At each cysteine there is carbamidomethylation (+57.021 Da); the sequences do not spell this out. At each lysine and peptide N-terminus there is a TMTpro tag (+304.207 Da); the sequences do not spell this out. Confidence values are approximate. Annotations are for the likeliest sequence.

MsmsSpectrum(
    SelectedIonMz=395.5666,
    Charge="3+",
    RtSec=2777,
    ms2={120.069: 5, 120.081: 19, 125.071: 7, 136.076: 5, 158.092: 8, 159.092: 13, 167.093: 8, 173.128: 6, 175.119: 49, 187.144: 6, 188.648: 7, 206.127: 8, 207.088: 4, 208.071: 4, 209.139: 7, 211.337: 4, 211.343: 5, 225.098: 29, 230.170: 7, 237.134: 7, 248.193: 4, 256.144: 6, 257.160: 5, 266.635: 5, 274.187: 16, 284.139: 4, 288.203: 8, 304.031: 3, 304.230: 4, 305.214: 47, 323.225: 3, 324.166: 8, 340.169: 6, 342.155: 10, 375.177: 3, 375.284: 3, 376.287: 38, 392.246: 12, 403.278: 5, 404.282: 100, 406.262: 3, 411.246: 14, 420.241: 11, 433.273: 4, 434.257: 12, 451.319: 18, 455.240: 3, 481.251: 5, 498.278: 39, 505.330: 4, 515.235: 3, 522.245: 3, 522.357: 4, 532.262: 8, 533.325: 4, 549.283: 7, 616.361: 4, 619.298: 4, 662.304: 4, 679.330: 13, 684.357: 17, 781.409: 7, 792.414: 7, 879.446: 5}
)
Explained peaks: 158.092 -> y1-17 | 159.092 -> imm W | 175.119 -> y1 | 206.127 -> y3^2 | 207.088 -> SH-18 internal | 209.139 -> HV-28 internal | 225.098 -> SH internal | 237.134 -> HV internal | 256.144 -> PW-28 internal | 257.160 -> y2-17 | 274.187 -> y2 | 284.139 -> PW internal | 305.214 -> whole tag | 324.166 -> SHV internal | 376.287 -> a1 | 404.282 -> b1 | 411.246 -> y3 | 481.251 -> y4-17 | 498.278 -> y4 | 684.357 -> y5 | 781.409 -> y6
Best match: VPWSHVR [0.99]
Molecular formula: C49[13C]7H86N14[15N]2O12; Calculated mass: 1183.6787 Da; Precursor error: -0.6 ppm; Backbone bonds with an ion: 6 of 6; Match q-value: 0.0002; Species: Rattus norvegicus; Order taken from the database: none

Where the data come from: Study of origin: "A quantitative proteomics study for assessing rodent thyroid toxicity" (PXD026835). The sample is from Rattus norvegicus. The sample: strain: Wistar (RjHan:WI), male; material: liver; fraction: 2. Enzymatic digestion was performed using trypsin. Mass spectrometer Q Exactive HF, fragmentation HCD.